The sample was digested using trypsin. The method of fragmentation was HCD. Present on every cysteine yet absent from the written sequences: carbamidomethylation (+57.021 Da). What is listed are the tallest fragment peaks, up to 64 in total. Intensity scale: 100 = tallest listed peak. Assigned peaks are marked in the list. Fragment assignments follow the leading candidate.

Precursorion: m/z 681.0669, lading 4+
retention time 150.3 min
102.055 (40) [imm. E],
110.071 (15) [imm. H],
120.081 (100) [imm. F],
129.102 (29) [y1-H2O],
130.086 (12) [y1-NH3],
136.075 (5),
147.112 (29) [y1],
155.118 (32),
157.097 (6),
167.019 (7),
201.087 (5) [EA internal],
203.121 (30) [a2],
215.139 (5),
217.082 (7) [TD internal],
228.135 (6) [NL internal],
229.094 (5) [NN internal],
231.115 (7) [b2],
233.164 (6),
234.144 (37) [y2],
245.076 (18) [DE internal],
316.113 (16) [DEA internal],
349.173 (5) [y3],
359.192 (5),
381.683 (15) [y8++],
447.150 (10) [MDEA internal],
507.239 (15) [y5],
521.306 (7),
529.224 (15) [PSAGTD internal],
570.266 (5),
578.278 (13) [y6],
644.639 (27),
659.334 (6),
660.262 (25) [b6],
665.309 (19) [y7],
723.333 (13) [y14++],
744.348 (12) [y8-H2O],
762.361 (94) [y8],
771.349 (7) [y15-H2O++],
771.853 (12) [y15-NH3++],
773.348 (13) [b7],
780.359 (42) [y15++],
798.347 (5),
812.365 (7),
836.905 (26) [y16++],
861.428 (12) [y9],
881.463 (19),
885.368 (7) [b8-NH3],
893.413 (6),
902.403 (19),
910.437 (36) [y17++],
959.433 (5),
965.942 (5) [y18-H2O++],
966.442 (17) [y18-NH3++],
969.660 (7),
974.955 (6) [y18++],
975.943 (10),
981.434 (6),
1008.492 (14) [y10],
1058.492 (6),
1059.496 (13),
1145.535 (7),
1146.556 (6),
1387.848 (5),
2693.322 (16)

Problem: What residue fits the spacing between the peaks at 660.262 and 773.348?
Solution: The gap amounts to 113.086; the matching residue is leucine or isoleucine (L/I) at residue mass 113.084.

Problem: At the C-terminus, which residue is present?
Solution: Lysine [K].

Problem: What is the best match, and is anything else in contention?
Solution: {"VMDEANLEFLNNGEHFVPSAGTDSK": 0.99}

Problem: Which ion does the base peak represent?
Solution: m/z 120.081 represents imm. F, namely the immonium ion of phenylalanine.